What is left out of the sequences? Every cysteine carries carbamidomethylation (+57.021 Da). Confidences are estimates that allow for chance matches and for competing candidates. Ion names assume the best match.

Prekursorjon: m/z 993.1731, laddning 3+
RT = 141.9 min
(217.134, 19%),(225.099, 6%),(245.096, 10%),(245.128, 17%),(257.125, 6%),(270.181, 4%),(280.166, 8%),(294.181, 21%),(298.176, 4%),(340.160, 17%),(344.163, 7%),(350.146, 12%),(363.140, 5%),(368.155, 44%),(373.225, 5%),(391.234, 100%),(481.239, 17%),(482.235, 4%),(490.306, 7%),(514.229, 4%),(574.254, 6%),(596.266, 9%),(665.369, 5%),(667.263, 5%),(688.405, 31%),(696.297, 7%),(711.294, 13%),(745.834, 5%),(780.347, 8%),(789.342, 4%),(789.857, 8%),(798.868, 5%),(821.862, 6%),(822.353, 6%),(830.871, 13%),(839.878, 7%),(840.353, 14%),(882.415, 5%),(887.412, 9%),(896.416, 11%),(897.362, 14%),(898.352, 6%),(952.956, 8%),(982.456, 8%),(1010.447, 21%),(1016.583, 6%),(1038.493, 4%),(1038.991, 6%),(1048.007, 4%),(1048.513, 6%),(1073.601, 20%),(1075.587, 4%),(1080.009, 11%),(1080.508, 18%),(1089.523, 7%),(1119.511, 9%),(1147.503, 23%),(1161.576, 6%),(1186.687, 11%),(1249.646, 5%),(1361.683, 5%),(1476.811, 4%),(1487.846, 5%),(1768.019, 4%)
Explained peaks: y3 391.234 | b3 368.155 | y6 688.405 | b10 1147.503 | b9 1010.447 | y2 294.181 | y11 1073.601 | internal PF-CO 217.134 | b21-H2O²⁺+i 1080.508 | a3 340.160 | b4 481.239 | internal PF 245.128 | b8 897.362 | b15-H2O²⁺ 830.871 | b6 711.294 | b3-H2O 350.146 | b16²⁺ 896.416 | b21-H2O²⁺ 1080.009 | y12 1186.687 | internal PM[Oxidation] 245.096 | b16-H2O²⁺ 887.412 | b5 596.266 | a10 1119.511 | b14-H2O²⁺ 780.347 | b17²⁺ 952.956 | internal PTV-H2O 280.166 | a9 982.456 | y4 490.306 | b15²⁺ 839.878 | internal PM[Oxidation]V 344.163 | b12²⁺ 696.297 | b20²⁺+i 1038.991 | y10 1016.583 | internal SH 225.099 | b10²⁺ 574.254 | y3-H2O 373.225 | b13²⁺ 745.834 | y15 1487.846 | internal PTV 298.176 | b14²⁺ 789.342 | b20²⁺ 1038.493
Rank 1: [Acetyl]-TSHLDDEGLHPM[Oxidation]VSTLLGGGTLPTVPFK, very strong
Theoretical neutral mass: 2976.4903 Da
Cleavages seen: 19 of 27
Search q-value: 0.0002
Source protein: Translational repressor ifet-1 (ifet-1, Q20898)
Protein's organism: Caenorhabditis elegans
Neutral mass: 2976.497 Da

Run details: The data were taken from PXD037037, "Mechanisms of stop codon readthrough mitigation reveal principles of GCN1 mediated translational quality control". The study's record names Caenorhabditis elegans and Homo sapiens. Proteins were subjected to digestion with trypsin. Instrument: Q Exactive HF, HCD.